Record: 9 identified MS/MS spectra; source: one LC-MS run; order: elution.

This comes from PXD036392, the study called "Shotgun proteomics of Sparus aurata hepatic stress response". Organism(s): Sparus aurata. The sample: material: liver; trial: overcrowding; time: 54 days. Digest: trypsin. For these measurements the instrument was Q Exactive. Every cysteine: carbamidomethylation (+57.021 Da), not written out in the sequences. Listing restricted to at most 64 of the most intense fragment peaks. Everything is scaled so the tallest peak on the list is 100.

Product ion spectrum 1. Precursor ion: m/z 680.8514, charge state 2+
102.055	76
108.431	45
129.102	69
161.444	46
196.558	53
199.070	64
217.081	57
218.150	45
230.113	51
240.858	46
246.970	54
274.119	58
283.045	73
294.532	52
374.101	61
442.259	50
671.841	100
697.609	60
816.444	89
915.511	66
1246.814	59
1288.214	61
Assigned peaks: 218.150 y2 +AK; 816.444 y7; 915.511 y8 +V; 230.113 b2 +QT; 129.102 y1-H2O; 671.841 precursor-H2O^2+; 102.055 imm(E)
Ranking:
- QTSEVLEVQEAK, probability 90%

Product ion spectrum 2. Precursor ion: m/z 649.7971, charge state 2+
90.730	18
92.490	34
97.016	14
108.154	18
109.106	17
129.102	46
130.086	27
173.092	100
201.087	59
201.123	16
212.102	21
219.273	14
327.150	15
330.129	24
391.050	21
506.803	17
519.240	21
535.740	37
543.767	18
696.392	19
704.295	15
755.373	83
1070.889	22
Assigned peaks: 755.373 y6; 201.087 b2 +AE; 330.129 b3 +E; 129.102 y1-H2O; 130.086 y1-NH3; 173.092 a2; 212.102 int PN
Ranking:
- AEEVDPNFYSK, probability 90%

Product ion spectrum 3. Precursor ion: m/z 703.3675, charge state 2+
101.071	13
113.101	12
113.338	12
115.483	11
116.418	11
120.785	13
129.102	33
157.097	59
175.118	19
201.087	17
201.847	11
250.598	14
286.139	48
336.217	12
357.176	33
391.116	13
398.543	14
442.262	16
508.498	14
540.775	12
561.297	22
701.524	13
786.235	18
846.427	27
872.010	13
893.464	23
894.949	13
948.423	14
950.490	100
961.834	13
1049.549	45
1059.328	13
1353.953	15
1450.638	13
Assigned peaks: 175.118 y1 +R; 893.464 y9; 950.490 y10 +G; 1049.549 y11 +V; 157.097 b2 +GV; 286.139 b3 +E; 357.176 b4 +A; 129.102 a2; 201.087 int EA
Ranking:
- GVEAVGGSLSVTSSR, probability 90%

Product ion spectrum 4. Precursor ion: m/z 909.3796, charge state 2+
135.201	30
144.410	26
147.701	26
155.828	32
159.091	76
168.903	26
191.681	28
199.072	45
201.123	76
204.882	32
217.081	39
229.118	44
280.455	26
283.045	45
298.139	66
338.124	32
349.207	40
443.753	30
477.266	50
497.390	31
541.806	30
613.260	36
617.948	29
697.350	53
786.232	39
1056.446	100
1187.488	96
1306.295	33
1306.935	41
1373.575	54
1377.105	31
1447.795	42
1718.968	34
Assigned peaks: 349.207 y3 +TTK; 477.266 y5 +GA; 697.350 y7 +GY; 1056.446 y10 +DED; 1187.488 y11 +M; 1373.575 y12 +W; 229.118 b2 +EV; 298.139 b3-H2O; 613.260 b5-H2O; 201.123 a2; 199.072 int SE-H2O; 217.081 int SE; 159.091 imm(W)
Ranking:
- EVSEWMDEDGYGATTK, probability 90%

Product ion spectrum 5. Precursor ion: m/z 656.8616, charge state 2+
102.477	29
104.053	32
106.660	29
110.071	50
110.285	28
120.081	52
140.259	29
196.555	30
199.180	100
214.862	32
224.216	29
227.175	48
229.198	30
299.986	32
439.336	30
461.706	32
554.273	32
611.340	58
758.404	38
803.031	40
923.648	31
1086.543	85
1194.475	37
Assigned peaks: 611.340 y4; 758.404 y5 +F; 1086.543 y9; 227.175 b2 +LL; 199.180 a2; 110.071 imm(H); 120.081 imm(F)
Ranking:
- LLGEAAFWLHR, probability 90%

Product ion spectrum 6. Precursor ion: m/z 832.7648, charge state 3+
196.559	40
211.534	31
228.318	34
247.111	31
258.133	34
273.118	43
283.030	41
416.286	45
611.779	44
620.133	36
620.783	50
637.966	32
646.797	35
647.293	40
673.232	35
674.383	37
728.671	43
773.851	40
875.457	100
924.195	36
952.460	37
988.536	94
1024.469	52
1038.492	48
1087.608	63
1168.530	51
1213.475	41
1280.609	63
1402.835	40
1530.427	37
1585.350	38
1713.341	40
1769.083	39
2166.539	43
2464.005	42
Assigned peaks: 416.286 y4; 674.383 y7 +SGN; 875.457 y9 +SN; 988.536 y10 +I; 1087.608 y11 +V; 1024.469 b8; 646.797 b11-H2O^2+; 647.293 b11-NH3^2+
Ranking:
- EELHDTLWNTAVVISNSGNVLGK, probability 90%

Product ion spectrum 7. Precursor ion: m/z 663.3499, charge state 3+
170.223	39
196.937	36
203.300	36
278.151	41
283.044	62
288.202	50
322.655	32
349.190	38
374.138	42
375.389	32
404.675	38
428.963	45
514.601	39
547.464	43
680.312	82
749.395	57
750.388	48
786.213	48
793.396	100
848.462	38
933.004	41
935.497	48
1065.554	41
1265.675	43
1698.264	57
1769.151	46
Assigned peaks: 278.151 y2 +MK; 349.190 y3 +A; 680.312 y6 +AEM; 793.396 y7 +L; 749.395 b7; 848.462 b8 +V; 935.497 b9 +S
Ranking:
- VIAEHQAVSFLLAEMAMK, probability 90%

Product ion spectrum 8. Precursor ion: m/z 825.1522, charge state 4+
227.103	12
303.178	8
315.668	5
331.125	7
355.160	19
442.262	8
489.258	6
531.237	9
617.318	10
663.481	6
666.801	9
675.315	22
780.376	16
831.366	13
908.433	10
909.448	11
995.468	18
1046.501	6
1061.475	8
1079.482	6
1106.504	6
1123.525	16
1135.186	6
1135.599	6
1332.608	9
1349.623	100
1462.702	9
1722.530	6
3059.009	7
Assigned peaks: 303.178 y2 +QR; 489.258 y3 +W; 617.318 y4 +Q; 780.376 y5 +Y; 908.433 y6 +Q; 995.468 y7 +S; 1123.525 y8 +Q; 1349.623 y10 +PE; 675.315 y10^2+; 1462.702 y11 +I; 831.366 b7; 1079.482 b9 +FT; 1106.504 y8-NH3; 666.801 y10-NH3^2+; 1061.475 b9-H2O; 227.103 int PE; 331.125 int SAGD; 355.160 int PEQ
Ranking:
- VTMNQQEFTLSAGDSLLIPEQSQYQWQR, probability 90%

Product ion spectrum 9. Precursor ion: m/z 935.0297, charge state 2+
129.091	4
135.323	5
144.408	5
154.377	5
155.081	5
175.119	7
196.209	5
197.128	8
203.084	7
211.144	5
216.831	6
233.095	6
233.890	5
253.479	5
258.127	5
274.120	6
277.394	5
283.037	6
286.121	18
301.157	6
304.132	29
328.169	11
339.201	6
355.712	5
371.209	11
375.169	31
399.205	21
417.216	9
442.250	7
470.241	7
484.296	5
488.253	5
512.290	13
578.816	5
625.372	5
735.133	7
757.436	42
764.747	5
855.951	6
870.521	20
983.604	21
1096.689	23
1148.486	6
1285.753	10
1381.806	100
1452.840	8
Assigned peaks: 175.119 y1 +R; 757.436 y6; 870.521 y7 +L; 983.604 y8 +I; 1096.689 y9 +I; 1381.806 y12 +PGM; 1452.840 y13 +A; 417.216 b4; 488.253 b5 +A; 197.128 b2-H2O; 328.169 b3-H2O; 399.205 b4-H2O; 470.241 b5-H2O; 155.081 int PG; 203.084 int MA; 211.144 int LP; 233.095 int TM; 274.120 int MAA; 286.121 int PGM; 304.132 int TMA; 375.169 int TMAA; 512.290 int PGMII; 625.372 int PGMIIL
Ranking:
- ITMAAPGMIILPIIMQR, probability 90%